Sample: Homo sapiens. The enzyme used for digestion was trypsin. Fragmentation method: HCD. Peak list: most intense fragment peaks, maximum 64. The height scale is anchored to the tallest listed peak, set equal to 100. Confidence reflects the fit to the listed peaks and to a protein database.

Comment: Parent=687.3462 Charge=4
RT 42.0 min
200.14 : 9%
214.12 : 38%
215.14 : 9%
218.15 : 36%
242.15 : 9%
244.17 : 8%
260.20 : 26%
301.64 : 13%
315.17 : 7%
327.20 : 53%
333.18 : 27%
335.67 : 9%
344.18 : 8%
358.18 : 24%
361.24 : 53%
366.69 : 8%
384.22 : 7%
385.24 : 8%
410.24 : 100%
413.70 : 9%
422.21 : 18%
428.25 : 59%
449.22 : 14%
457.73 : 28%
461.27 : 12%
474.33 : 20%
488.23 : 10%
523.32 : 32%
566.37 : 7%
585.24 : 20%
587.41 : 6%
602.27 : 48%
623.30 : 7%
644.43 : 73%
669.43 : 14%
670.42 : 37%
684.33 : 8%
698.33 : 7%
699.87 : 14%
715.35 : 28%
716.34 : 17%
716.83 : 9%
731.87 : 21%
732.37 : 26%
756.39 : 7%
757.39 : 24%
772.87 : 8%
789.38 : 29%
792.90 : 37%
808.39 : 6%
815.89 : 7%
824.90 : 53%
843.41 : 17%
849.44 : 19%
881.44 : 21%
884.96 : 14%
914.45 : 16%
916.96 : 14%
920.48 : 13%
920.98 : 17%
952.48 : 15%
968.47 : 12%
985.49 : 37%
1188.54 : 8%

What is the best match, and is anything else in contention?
{"KQC[Carbamidomethyl]ANLQAAIADAEQRGEM[Oxidation]ALKDAK": "99%"}

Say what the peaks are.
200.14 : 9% y2-H2O
214.12 : 38% unassigned
215.14 : 9% unassigned
218.15 : 36% y2
242.15 : 9% unassigned
244.17 : 8% unassigned
260.20 : 26% unassigned
301.64 : 13% b5 2+
315.17 : 7% y3-H2O
327.20 : 53% AAIA internal
333.18 : 27% y3
335.67 : 9% unassigned
344.18 : 8% unassigned
358.18 : 24% b6 2+
361.24 : 53% unassigned
366.69 : 8% unassigned
384.22 : 7% LQAA internal
385.24 : 8% unassigned
410.24 : 100% unassigned
413.70 : 9% b7-NH3 2+
422.21 : 18% b7 2+
428.25 : 59% ALKD internal
449.22 : 14% b8-NH3 2+
457.73 : 28% b8 2+
461.27 : 12% y4
474.33 : 20% unassigned
488.23 : 10% b4
523.32 : 32% unassigned
566.37 : 7% unassigned
585.24 : 20% b5-NH3
587.41 : 6% unassigned
602.27 : 48% b5
623.30 : 7% unassigned
644.43 : 73% unassigned
669.43 : 14% unassigned
670.42 : 37% unassigned
684.33 : 8% unassigned
698.33 : 7% b6-NH3
699.87 : 14% y13-CH4SO 2+
715.35 : 28% b6
716.34 : 17% unassigned
716.83 : 9% unassigned
731.87 : 21% y13 2+
732.37 : 26% y13 2+ isotope
756.39 : 7% unassigned
757.39 : 24% y14-CH4SO 2+
772.87 : 8% unassigned
789.38 : 29% y14 2+
792.90 : 37% y15-CH4SO 2+
808.39 : 6% unassigned
815.89 : 7% y15-H2O 2+
824.90 : 53% y15 2+
843.41 : 17% b7
849.44 : 19% y16-CH4SO 2+
881.44 : 21% y16 2+
884.96 : 14% y17-CH4SO 2+
914.45 : 16% b8
916.96 : 14% y17 2+
920.48 : 13% y18-CH4SO 2+
920.98 : 17% y18-CH4SO 2+ isotope
952.48 : 15% y18 2+
968.47 : 12% b9-NH3
985.49 : 37% b9
1188.54 : 8% unassigned

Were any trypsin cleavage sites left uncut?
n = 3; after K1, R16 and K22.